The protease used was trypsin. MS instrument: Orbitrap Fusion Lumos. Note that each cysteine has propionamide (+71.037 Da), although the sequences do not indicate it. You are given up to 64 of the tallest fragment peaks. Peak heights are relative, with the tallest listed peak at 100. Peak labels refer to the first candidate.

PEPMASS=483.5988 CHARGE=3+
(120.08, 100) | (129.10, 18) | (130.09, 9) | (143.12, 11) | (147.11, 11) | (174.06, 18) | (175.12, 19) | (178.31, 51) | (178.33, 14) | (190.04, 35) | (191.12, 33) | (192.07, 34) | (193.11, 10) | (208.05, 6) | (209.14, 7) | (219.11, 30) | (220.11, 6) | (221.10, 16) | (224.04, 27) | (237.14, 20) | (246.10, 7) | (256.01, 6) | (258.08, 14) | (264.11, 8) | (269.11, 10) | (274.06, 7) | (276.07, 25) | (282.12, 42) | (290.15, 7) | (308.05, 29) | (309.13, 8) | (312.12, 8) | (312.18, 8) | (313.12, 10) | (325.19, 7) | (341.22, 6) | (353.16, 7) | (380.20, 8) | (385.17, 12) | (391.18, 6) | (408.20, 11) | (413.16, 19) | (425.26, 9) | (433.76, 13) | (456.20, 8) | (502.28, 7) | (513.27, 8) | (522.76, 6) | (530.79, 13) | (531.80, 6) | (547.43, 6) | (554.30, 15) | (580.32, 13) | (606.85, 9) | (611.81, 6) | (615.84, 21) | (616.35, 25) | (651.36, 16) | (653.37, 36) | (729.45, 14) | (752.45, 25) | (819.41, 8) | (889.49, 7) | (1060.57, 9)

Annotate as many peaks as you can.
175.12 y1 +R
312.18 y2 +H
425.26 y3 +L
554.30 y4 +E
653.37 y5 +V
752.45 y6 +V
889.49 y7 +H
502.28 y8²⁺ +N
1060.57 y9 +G
530.79 y9²⁺
580.32 y10²⁺ +V
615.84 y11²⁺ +A
651.36 y12²⁺ +A
219.11 b2 +FA
290.15 b3 +A
606.85 y11-H2O²⁺
191.12 a2
309.13 internal GNH
408.20 internal VGNH
120.08 imm F

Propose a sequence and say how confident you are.
FAAVGNHVVELHR
Confidence: near certain

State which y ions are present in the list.
y1, y2, y3, y4, y5, y6, y7, y8, y9, y10, y11 and y12.